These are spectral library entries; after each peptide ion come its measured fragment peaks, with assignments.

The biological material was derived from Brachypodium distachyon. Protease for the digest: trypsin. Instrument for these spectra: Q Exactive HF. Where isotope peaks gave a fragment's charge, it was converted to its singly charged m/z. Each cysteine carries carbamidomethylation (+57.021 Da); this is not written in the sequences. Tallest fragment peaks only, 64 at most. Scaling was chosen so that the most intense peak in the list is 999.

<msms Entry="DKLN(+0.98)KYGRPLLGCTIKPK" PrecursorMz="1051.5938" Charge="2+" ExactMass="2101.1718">
<MZ>129.102 147.113 175.119 226.119 226.155 244.130 244.166 301.115 339.203 347.229 355.125 357.212 361.184 372.151 372.261 418.266 426.199 472.241 507.221 517.335 518.191 535.215 537.234 554.259 589.247 606.262 617.257 634.284 660.300 680.399 688.294 700.299 705.319 717.318 751.432 774.341 775.332 792.353 815.977 816.491 856.959 887.424 905.433 994.090 1033.525 1053.533 1259.701 1387.800 1502.845 1503.825 1617.858 1702.932 1730.928 1732.919 1745.979 1841.004 1859.023 1936.848 1949.844 1962.855 1974.084 1980.855 1988.156 2084.176</MZ>
<int>210 85 80 47 95 83 286 71 57 267 95 95 48 165 172 507 45 198 49 316 121 214 81 53 101 71 130 190 57 165 163 60 107 111 71 94 103 119 404 239 57 152 61 100 233 104 50 88 54 46 66 65 318 51 146 64 999 61 70 53 112 58 155 488</int>
<label>"y1-H2O+" "y1+" "" "b2-H2O+" "y2-H2O+" "b2+" "y2+" "" "b3-H2O+" "" "" "b3+" "" "" "y3+" "" "" "b4+" "" "" "" "" "" "" "" "" "" "" "" "" "" "" "" "" "" "" "" "" "y14++" "" "b15-H2O++" "" "" "" "" "" "" "" "y13+" "" "" "a15+" "b15+" "" "y15+" "b16-H2O+" "b16+" "" "" "" "" "" "" ""</label>
</msms>
ID confidence: 99%